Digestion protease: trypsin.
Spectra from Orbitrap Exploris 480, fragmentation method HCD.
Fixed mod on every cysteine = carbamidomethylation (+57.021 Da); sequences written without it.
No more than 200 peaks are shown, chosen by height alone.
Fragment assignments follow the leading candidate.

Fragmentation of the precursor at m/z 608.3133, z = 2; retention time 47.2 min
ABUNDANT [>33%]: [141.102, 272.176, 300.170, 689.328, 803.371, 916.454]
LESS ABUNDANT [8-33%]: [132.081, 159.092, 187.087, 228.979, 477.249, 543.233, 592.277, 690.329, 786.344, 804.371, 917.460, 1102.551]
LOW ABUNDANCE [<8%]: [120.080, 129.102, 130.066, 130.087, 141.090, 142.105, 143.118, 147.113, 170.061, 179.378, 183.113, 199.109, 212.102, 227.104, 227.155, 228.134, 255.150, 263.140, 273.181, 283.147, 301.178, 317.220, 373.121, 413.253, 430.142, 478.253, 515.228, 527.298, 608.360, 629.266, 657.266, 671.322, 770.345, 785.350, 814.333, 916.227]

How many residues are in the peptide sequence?
Residue count: 10.

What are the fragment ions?
689.33 -> y6; 916.45 -> y8; 300.17 -> b2; 272.18 -> a2; 803.37 -> y7; 477.25 -> y4; 159.09 -> imm(W); 917.46 -> y8 13C; 804.37 -> y7 13C; 690.33 -> y6 13C; 592.28 -> y5; 786.34 -> y7-NH3; 430.14 -> internal-PDCG; 273.18 -> a2 13C; 228.13 -> internal-IN; 671.32 -> y6-H2O; 317.22 -> y3; 413.25 -> b3; 147.11 -> y1; 478.25 -> y4 13C; 129.10 -> y1-H2O; 212.10 -> internal-NP; 527.30 -> b4; 130.09 -> y1-NH3

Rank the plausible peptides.
IWINPDCGLK
Conf.: 99%
Lower-ranked matches: none close

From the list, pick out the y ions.
y1, y3, y4, y5, y6, y7 and y8.

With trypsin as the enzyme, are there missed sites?
No missed cleavages.

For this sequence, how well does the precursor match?
The m/z should be 608.3132 in theory, so the error is +0.2 ppm.